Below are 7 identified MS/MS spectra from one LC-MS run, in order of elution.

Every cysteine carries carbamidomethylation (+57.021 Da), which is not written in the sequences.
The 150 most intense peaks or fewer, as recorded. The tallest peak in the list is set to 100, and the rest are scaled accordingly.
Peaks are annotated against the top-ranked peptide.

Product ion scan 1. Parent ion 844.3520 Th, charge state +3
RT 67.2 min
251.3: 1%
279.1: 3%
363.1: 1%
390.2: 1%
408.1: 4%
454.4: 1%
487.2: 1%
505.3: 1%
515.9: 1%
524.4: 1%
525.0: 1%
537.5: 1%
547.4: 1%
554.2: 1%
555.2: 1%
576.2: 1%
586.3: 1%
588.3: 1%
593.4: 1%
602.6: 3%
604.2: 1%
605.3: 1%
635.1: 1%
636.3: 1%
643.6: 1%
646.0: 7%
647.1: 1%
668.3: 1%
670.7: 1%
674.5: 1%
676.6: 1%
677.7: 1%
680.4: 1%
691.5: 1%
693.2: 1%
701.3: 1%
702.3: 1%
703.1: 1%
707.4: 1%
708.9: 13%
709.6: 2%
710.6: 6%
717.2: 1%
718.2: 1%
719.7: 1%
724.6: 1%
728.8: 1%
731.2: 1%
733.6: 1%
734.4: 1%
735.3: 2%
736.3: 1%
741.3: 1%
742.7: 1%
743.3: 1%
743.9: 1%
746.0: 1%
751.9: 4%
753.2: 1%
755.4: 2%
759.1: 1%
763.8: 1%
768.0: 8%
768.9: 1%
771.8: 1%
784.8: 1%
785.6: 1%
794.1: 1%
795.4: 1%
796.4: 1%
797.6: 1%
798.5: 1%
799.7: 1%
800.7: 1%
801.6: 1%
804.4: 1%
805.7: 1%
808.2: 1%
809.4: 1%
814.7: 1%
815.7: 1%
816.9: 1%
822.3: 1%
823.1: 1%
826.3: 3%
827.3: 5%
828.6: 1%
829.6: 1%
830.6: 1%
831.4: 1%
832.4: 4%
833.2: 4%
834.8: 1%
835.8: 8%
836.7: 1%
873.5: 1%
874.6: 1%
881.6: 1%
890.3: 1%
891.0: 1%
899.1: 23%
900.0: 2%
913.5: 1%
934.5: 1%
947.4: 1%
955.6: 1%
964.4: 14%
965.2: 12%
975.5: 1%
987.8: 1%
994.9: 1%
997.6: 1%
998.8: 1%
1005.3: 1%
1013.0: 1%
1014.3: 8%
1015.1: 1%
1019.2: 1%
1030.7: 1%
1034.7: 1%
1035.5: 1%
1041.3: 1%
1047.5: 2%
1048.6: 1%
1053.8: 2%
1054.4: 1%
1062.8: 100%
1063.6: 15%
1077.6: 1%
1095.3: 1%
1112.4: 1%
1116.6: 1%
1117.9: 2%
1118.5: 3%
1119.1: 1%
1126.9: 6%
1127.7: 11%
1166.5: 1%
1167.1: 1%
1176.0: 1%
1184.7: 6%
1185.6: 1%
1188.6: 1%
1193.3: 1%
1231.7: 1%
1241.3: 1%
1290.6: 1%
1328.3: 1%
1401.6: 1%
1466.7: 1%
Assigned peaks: 1047.5 [y9], 602.6 [y10++ +R], 646.0 [y11++ +S], 710.6 [y12++ +E], 768.0 [y13++ +D], 899.1 [y15++ +DF], 964.4 [y16++ +M], 1014.3 [y17++ +V], 1062.8 [y18++ +P], 708.9 [y18+++], 1126.9 [y19++ +E], 751.9 [y19+++], 279.1 [b2 +YD], 408.1 [b3 +E], 1048.6 [y9 13C]
Peptide: YDEPVMDFDESRPNENCTNAK, secure
Formula: C104H155N29O41S2
Theoretical neutral mass: 2530.0377 Da
Error: -1.4 ppm
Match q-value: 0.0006
Source protein: Protein STE12 (STE12, P13574)

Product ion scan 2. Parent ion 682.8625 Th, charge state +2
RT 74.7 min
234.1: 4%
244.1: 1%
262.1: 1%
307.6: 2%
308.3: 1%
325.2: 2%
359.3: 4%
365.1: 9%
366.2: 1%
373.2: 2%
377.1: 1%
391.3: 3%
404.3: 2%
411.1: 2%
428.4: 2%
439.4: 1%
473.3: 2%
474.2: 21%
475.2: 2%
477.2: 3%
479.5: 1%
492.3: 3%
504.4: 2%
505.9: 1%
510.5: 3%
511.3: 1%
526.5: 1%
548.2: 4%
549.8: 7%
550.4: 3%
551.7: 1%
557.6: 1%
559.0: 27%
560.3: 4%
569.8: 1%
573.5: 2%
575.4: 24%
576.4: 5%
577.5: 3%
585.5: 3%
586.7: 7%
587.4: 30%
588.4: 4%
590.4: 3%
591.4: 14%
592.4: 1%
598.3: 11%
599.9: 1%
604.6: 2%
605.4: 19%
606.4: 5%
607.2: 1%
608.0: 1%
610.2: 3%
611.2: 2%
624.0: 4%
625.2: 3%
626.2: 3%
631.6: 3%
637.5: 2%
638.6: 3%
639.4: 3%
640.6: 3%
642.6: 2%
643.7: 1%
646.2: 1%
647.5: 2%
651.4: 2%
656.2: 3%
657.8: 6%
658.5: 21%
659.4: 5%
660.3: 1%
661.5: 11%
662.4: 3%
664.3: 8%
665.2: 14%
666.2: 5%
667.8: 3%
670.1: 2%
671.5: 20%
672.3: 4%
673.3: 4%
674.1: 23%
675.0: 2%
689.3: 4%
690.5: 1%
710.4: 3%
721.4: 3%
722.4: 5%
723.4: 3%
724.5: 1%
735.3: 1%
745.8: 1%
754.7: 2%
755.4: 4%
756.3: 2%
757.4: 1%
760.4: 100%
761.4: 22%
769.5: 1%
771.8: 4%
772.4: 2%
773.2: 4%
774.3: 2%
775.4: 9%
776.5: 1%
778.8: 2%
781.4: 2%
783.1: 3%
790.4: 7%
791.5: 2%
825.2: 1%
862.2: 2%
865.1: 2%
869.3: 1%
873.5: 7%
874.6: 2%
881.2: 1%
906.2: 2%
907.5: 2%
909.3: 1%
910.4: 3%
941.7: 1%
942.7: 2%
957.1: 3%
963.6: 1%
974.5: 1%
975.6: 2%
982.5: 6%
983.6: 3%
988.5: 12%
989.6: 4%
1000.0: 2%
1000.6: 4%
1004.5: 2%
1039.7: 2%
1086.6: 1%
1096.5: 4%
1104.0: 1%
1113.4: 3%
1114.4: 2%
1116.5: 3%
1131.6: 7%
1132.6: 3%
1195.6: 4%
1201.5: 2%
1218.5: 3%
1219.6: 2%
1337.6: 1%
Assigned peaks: 591.4 [y5], 988.5 [b9], 1218.5 [b11 +DD], 760.4 [y7-NH3], 873.5 [y8-NH3], 560.3 [a5], 674.1 [precursor-H2O++], 592.4 [y5 13C], 761.4 [y7-NH3 13C], 874.6 [y8-NH3 13C], 989.6 [b9 13C], 1219.6 [b11 13C]
Peptide: FGRNLVSLTDDK, probable
Formula: C59H97N17O20
Theoretical neutral mass: 1363.7096 Da
Error: +0.6 ppm
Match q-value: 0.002
Source protein: Protein LST7 (LST7, P53237)

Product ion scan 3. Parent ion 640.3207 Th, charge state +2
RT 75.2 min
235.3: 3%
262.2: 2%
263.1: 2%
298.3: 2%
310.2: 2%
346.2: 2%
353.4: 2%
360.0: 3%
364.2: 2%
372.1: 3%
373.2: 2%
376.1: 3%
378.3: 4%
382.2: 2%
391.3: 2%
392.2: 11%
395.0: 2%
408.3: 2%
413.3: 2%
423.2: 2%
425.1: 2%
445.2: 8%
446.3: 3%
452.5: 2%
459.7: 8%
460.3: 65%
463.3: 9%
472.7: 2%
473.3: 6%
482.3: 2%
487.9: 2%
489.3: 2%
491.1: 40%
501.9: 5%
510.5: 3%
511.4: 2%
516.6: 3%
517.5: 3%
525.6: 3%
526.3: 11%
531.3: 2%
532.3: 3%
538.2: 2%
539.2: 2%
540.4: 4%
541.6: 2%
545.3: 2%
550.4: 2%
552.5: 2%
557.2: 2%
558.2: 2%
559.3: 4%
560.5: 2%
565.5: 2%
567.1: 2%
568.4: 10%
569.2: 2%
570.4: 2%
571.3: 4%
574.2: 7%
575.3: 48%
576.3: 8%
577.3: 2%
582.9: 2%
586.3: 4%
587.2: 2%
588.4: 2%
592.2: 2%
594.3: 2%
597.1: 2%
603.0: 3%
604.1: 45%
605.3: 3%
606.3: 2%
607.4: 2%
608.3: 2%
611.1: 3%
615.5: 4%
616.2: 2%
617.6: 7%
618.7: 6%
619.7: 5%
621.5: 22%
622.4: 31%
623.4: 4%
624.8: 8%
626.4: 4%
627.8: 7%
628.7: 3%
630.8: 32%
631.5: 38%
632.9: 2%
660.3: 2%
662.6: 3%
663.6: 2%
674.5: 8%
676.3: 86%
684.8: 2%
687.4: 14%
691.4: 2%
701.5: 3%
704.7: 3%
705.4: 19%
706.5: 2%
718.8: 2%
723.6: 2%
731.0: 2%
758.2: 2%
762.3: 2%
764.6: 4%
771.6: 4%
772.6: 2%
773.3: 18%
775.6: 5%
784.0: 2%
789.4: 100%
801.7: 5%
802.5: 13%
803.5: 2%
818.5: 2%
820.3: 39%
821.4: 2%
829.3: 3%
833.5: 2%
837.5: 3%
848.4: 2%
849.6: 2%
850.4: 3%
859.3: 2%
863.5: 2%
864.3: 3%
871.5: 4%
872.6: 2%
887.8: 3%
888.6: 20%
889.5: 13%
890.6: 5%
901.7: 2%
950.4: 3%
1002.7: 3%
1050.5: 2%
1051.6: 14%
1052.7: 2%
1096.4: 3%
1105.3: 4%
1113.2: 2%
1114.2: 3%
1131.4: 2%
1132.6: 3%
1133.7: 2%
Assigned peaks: 460.3 [y4], 575.3 [y5 +D], 676.3 [y6 +T], 789.4 [y7 +L], 888.6 [y8 +V], 1051.6 [y9 +Y], 526.3 [y9++], 392.2 [b3 +LDY], 491.1 [b4 +V], 604.1 [b5 +L], 705.4 [b6 +T], 820.3 [b7 +D], 473.3 [b4-H2O], 687.4 [b6-H2O], 802.5 [b7-H2O], 364.2 [a3], 463.3 [a4], 631.5 [precursor-H2O++], 576.3 [y5 13C], 605.3 [b5 13C], 706.5 [b6 13C], 803.5 [b7-H2O 13C], 821.4 [b7 13C], 889.5 [y8 13C], 1052.7 [y9 13C]
Peptide: LDYVLTDPGMR, secure
Formula: C56H90N14O18S
Theoretical neutral mass: 1278.6278 Da
Error: -0.8 ppm
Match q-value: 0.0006
Source protein: Protein SST2 (SST2, P11972)

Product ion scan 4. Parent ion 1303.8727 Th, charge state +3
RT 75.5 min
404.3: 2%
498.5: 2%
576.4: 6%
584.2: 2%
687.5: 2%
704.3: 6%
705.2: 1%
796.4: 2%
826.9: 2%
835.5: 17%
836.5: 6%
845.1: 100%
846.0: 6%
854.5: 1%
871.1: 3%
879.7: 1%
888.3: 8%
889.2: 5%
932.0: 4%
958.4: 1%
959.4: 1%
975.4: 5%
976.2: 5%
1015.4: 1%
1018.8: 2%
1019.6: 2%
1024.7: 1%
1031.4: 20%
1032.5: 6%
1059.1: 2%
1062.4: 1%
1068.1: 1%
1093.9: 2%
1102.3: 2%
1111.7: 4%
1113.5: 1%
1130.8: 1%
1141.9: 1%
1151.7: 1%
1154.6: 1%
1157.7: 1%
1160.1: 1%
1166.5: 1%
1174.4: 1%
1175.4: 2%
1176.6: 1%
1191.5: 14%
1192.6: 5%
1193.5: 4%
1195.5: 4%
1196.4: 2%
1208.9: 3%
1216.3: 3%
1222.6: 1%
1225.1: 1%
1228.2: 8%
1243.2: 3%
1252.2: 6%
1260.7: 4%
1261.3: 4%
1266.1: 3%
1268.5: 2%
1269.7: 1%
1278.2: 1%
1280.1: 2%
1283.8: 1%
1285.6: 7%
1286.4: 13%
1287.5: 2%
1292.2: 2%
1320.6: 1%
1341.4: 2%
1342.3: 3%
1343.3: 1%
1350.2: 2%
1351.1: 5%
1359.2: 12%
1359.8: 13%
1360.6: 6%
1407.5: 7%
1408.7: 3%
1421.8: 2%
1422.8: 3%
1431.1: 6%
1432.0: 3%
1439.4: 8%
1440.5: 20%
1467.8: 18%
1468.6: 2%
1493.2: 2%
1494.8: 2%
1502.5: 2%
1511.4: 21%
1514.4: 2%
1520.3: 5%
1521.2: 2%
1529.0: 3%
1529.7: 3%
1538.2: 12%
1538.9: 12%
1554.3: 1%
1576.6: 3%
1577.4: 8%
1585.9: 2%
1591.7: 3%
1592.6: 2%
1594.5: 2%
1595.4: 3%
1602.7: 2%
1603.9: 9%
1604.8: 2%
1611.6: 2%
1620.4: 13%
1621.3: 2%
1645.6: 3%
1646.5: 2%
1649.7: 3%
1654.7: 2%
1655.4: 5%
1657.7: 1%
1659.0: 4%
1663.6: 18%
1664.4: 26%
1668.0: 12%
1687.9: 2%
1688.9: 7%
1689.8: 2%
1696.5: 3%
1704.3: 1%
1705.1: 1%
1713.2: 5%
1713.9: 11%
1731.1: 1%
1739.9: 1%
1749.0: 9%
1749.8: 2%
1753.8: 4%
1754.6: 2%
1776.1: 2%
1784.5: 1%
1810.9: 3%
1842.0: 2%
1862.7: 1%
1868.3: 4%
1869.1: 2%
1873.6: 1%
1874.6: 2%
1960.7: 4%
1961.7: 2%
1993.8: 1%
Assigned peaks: 576.4 [y5], 835.5 [y7 +MQ], 1031.4 [y9 +PV], 1191.5 [y10 +C], 1407.5 [y12 +SE], 1591.7 [y14 +PS], 1688.9 [y15 +P], 845.1 [y15++], 932.0 [y17++ +SS], 1261.3 [y23++], 1359.2 [y25++ +PV], 1439.4 [y26++ +C], 1467.8 [y27++ +G], 1511.4 [y28++ +S], 1576.6 [y29++ +M], 1620.4 [y30++ +S], 1663.6 [y31++ +S], 1749.0 [y33++ +AV], 1111.7 [b23++], 1440.5 [b29++], 1538.2 [b31++ +PV], 1603.9 [b32++ +M], 1668.0 [b33++ +Q], 1696.5 [b34++ +G], 1753.8 [b35++ +D], 1810.9 [b36++ +N], 1868.3 [b37++ +D], 836.5 [y7 13C], 1032.5 [y9 13C], 1192.6 [y10 13C], 1408.7 [y12 13C], 1592.6 [y14 13C], 1689.8 [y15 13C]
Peptide: DIGGAAVSSMSGCPVMHESSSSSPPSSECPVMQGDNDR, secure
Formula: C153H245N47O63S5
Theoretical neutral mass: 3908.6016 Da
Error: -1.4 ppm
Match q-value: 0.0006
Source protein: Holocytochrome-c synthase (CYC3, P06182)

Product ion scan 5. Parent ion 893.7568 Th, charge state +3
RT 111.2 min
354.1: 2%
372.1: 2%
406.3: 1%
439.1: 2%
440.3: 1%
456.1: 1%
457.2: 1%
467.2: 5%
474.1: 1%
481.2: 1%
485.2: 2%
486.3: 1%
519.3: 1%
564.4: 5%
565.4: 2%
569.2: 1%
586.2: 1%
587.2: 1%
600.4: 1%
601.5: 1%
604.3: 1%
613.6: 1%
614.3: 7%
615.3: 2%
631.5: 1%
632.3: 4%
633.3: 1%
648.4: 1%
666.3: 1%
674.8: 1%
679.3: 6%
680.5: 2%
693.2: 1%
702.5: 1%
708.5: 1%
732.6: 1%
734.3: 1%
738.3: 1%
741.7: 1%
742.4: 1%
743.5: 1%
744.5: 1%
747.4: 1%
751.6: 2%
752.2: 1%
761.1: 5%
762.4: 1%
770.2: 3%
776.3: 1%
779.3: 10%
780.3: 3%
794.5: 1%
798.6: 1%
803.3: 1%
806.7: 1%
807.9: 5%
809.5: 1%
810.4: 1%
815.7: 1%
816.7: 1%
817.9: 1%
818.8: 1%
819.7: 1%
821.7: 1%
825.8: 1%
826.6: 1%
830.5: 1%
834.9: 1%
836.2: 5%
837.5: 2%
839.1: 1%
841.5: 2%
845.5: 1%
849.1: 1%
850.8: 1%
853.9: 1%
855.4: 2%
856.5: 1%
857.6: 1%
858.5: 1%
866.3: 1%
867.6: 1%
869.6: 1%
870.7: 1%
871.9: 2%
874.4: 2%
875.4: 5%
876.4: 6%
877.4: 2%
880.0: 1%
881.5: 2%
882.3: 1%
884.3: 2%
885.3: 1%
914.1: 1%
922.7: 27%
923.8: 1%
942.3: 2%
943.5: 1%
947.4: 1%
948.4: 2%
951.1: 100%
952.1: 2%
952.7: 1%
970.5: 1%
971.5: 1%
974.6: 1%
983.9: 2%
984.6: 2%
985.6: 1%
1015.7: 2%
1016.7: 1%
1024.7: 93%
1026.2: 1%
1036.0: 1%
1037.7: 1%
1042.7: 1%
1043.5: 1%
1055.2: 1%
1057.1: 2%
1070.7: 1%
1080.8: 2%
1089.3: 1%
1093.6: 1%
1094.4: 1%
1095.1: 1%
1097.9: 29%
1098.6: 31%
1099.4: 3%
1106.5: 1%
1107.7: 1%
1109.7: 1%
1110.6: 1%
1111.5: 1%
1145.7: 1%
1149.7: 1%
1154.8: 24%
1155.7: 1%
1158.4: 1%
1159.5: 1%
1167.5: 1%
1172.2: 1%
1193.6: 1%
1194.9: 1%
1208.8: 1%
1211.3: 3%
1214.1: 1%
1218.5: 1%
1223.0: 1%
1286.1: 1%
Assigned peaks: 922.7 [y17++], 951.1 [y18++ +G], 1024.7 [y19++ +F], 1097.9 [y20++ +F], 1154.8 [y21++ +L], 770.2 [y21+++], 1211.3 [y22++ +I], 372.1 [b3 +EEI], 632.3 [b5 +LF], 779.3 [b6 +F], 836.2 [b7 +G], 614.3 [b5-H2O], 615.3 [b5-H2O 13C], 633.3 [b5 13C], 780.3 [b6 13C]
Peptide: EEILFFGPDEGTAGFVDWATNHAR, probable
Formula: C122H171N31O38
Theoretical neutral mass: 2678.2401 Da
Error: +3.1 ppm
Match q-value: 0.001
Source protein: NAD-specific glutamate dehydrogenase (GDH2, P33327)

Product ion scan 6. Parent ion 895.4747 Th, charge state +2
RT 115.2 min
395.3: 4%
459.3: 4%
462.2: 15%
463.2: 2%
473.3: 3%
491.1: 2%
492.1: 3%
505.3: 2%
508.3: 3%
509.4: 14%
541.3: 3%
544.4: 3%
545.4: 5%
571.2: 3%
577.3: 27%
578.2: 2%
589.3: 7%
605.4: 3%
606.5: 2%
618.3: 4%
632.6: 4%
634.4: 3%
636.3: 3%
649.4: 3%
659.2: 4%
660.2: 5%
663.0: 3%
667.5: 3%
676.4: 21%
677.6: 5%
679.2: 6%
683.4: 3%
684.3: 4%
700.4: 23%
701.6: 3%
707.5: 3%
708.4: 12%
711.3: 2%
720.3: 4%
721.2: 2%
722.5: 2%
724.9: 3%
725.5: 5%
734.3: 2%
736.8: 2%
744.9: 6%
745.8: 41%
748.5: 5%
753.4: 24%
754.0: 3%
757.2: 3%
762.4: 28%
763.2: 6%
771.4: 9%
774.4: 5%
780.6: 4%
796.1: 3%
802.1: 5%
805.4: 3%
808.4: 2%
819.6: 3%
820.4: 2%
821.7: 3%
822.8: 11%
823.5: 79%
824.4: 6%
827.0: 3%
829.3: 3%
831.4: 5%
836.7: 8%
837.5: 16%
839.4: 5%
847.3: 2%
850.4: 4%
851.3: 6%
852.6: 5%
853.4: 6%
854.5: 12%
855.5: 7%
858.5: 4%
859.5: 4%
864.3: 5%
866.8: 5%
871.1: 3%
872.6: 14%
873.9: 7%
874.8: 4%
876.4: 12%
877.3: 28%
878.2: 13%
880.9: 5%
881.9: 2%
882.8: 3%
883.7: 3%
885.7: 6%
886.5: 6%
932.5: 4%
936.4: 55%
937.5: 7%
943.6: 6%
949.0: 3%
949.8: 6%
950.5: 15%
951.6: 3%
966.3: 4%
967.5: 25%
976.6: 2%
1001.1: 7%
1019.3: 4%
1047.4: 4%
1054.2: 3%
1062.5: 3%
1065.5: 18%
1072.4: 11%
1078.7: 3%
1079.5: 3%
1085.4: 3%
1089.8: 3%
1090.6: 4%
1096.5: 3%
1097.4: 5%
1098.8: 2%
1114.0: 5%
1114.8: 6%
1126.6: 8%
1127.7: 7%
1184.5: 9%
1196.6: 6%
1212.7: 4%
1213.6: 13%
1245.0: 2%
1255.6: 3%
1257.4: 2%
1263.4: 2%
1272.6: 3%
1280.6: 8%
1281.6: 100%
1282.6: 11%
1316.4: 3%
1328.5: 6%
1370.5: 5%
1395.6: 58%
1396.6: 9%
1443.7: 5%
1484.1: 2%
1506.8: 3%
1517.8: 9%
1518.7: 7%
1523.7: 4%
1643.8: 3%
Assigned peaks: 707.5 [y6], 854.5 [y7 +F], 1212.7 [y10 +KMV], 936.4 [b8], 1065.5 [b9-H2O], 1443.7 [b12-H2O], 837.5 [b7 or y7-NH3], 855.5 [y7 13C], 937.5 [b8 13C]
Peptide: EDVFSKMVFHKIGPR, probable
Formula: C82H128N22O21S
Theoretical neutral mass: 1788.9345 Da
Error: +0.2 ppm
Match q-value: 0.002
Source protein: ERAD-associated E3 ubiquitin-protein ligase DOA10 (SSM4, P40318)

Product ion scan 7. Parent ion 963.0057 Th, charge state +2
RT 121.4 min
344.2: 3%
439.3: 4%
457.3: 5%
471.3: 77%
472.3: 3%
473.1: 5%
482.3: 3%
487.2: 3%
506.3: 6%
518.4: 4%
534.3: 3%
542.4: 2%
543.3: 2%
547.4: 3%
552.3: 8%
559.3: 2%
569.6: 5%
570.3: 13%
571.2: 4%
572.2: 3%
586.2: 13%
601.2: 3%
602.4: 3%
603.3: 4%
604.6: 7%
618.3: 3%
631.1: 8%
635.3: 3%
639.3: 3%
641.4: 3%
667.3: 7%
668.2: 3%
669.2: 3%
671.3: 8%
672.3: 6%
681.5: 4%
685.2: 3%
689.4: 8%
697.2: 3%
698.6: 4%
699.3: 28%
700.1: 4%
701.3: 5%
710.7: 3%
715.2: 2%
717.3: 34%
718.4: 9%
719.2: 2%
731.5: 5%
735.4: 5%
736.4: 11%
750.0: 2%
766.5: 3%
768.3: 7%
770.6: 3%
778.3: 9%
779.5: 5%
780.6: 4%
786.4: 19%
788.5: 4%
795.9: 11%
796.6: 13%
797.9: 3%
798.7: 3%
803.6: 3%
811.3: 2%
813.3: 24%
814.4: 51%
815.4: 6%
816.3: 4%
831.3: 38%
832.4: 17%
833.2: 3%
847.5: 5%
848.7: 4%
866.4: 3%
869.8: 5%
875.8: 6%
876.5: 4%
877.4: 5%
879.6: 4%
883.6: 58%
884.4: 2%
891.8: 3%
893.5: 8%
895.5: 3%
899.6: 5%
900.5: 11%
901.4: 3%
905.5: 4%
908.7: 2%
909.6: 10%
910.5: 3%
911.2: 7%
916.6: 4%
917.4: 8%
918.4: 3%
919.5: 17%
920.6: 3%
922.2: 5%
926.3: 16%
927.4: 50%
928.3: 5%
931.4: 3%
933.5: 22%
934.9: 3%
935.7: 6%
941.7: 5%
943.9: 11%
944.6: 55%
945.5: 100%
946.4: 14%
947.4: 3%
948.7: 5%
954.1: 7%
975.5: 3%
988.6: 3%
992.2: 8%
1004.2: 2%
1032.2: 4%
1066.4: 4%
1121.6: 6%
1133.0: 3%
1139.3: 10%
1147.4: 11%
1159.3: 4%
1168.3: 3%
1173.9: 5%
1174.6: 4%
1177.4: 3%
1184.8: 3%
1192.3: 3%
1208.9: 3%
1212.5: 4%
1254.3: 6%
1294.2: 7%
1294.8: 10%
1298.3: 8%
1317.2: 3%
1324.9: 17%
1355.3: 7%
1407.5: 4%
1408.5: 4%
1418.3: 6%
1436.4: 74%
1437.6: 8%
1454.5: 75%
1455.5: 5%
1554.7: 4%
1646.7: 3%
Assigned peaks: 471.3 [y4], 570.3 [y5 +V], 671.3 [y6 +T], 786.4 [y7 +D], 933.5 [y8 +F], 1147.4 [y10 +DV], 1294.8 [y11 +F], 1554.7 [y13 +FI], 778.3 [b6], 893.5 [b7 +D], 1454.5 [b12], 552.3 [y5-H2O], 975.5 [b8-NH3], 1121.6 [b9-H2O], 603.3 [a5], 472.3 [y4 13C], 571.2 [y5 13C], 779.5 [b6 13C], 1455.5 [b12 13C]
Peptide: LEQFIFDVFDTVPLNK, secure
Formula: C92H137N19O26
Theoretical neutral mass: 1923.9982 Da
Error: -0.7 ppm
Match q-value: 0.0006
Source protein: UDP-N-acetylglucosamine pyrophosphorylase (QRI1, P43123)

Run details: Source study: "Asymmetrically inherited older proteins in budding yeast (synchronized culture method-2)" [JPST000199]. The sample derives from Saccharomyces cerevisiae. Virgin G1 cells cell-surface biotinylated, one synchronized cycle with stable-isotope amino acid labelling of new proteins; mothers and daughters separated; proteins fractionated (24 fractions) and analysed by LC-MS/MS on LTQ Orbitrap. Conditions of this sample: run type: fraction series; material: daughter cells; time: one synchronized cell cycle from virgin G1 cells; fraction: 2. Peptides were produced with trypsin as the protease. Analysis was carried out on LTQ Orbitrap. Low-resolution MS/MS; allow 0.5 m/z on fragment masses.